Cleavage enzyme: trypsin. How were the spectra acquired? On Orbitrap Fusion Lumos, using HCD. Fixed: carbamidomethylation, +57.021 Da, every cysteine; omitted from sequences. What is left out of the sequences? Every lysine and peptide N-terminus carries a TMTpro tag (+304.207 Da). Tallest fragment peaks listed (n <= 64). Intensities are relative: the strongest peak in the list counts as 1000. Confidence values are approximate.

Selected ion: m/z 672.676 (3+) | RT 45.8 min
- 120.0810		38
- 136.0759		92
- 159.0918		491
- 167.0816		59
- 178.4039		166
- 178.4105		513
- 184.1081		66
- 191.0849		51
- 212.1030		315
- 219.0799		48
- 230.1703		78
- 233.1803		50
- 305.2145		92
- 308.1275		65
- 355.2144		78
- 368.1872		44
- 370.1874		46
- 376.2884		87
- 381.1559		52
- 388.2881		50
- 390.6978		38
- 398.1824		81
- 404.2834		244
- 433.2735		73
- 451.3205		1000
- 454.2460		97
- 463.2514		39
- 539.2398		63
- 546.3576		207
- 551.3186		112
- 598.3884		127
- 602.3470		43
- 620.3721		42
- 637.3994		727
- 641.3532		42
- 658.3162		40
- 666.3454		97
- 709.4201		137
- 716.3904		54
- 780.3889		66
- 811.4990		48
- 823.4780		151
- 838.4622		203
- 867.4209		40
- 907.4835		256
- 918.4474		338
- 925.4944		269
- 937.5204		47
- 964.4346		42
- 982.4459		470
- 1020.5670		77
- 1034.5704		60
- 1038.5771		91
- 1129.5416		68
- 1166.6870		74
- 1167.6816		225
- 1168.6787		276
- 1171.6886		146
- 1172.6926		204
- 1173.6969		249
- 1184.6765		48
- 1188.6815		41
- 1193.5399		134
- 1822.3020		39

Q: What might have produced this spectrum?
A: VM[Oxidation]DNSDPNWWK
Probability: 0.99

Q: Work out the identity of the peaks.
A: y1 451.32 | y2 637.40 | y3 823.48 | y4 937.52 | y5 1034.57 | b1 404.28 | b2 551.32 | b3 666.35 | b4 780.39 | b5 867.42 | b6 982.45 | b8 1193.54 | y2-NH3 620.37 | b3-CH4SO 602.35 | b4-CH4SO 716.39 | b6-CH4SO 918.45 | b6-H2O 964.43 | b8-CH4SO 1129.54 | a1 376.29 | int. PN-CO 184.11 | int. PN 212.10 | int. PNW 398.18 | W immonium 159.09 | intact tag 305.21

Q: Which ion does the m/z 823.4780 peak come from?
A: It is y3 at m/z 823.4780: the last 3 residues (WWK), charge 1+.